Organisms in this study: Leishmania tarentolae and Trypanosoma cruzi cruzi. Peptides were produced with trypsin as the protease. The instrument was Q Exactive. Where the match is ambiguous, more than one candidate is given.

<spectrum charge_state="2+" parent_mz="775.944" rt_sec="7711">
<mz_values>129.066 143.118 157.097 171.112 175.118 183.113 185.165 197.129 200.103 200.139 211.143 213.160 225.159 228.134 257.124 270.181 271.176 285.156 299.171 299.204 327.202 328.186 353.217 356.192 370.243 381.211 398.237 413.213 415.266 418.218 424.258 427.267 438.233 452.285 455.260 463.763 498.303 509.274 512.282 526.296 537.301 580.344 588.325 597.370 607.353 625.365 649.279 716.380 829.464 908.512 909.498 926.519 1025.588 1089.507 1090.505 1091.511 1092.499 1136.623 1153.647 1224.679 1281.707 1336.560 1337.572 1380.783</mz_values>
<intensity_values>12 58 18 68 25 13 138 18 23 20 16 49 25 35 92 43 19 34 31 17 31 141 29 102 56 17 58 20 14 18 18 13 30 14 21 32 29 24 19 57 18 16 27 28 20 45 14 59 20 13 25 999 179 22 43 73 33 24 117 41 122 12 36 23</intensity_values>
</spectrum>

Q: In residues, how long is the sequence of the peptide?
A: The peptide is 16 residues long.

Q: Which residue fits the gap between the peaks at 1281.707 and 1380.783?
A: Gap 99.076: valine (V), residue mass 99.068.

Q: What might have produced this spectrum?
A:
#1 GIVGAQVPIGAGLGWR [99%]

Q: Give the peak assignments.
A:
129.066: internal GA
143.118: a2
157.097: internal VG
171.112: b2
175.118: y1
185.165: internal IV-CO
197.129: internal VP
200.103: internal AQ
200.139: internal QV-CO
211.143: internal PI
213.160: internal IV
228.134: internal QV
257.124: internal GAQ
270.181: b3
299.171: internal AQV
327.202: b4
356.192: internal VGAQ
370.243: a5
398.237: b5
418.218: y3
463.763: y9++
498.303: a6
509.274: b6-NH3
526.296: b6
588.325: y5
597.370: a7
607.353: b7-H2O
625.365: b7
716.380: y7
829.464: y8
909.498: y9-NH3
926.519: y9
1025.588: y10
1136.623: y11-NH3
1153.647: y11
1224.679: y12
1281.707: y13
1380.783: y14

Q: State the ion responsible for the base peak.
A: m/z 926.519 = y9; the last 9 residues (PIGAGLGWR), charge 1+.

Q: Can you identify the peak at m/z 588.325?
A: That's y5 at m/z 588.325, in other words the last 5 residues (GLGWR), charge 1+.